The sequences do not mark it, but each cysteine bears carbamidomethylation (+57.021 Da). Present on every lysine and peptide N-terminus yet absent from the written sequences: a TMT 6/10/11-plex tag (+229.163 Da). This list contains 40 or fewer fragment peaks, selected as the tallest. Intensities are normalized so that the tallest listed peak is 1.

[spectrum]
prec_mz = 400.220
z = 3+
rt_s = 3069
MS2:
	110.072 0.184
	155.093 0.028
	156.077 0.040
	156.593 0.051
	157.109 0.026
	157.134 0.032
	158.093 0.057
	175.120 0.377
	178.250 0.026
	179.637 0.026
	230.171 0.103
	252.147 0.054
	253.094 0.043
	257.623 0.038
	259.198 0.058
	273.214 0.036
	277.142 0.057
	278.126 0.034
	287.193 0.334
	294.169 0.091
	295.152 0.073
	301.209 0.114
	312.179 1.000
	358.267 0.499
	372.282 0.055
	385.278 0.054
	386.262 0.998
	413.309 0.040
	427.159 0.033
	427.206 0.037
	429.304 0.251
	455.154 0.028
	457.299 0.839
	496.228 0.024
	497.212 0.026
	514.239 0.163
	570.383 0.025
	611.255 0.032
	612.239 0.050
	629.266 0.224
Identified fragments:
175.120 → y1 +R
312.179 → y2 +H
156.593 → y2^2
427.206 → y3 +D
514.239 → y4 +S
257.623 → y4^2
629.266 → y5 +N(+0.98)
287.193 → b1 +G
386.262 → b2 +V
457.299 → b3 +A
570.383 → b4 +I
157.109 → y1-H2O
158.093 → y1-NH3
294.169 → y2-H2O
295.152 → y2-NH3
496.228 → y4-H2O
497.212 → y4-NH3
611.255 → y5-H2O
612.239 → y5-NH3
259.198 → a1
358.267 → a2
429.304 → a3
253.094 → int(DH)
455.154 → int(N(+0.98)SDH)
110.072 → immonium H
230.171 → intact tag
Possible peptides: {"GVAIN(+0.98)SDHR": "99%"}
Modifications: deamidation on N5 | Chemical formula: C47[13C]4H84N15[15N]O17 | Bonds covered: 8 of 8 | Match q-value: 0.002 | Source protein: Protein-arginine kinase (mcsB, B8G1T2) | Location: 103-111 | Organism: Desulfitobacterium hafniense | Order taken from the database: none

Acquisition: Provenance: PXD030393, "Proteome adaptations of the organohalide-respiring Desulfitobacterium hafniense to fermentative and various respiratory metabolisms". Taxonomy: Desulfitobacterium hafniense DCB-2. Experimental condition: strain: DCB-2; material: cells; extract: OFF-Gel peptide fraction; fraction: 05. The digesting enzyme was trypsin. Acquired on Orbitrap Fusion Lumos with HCD.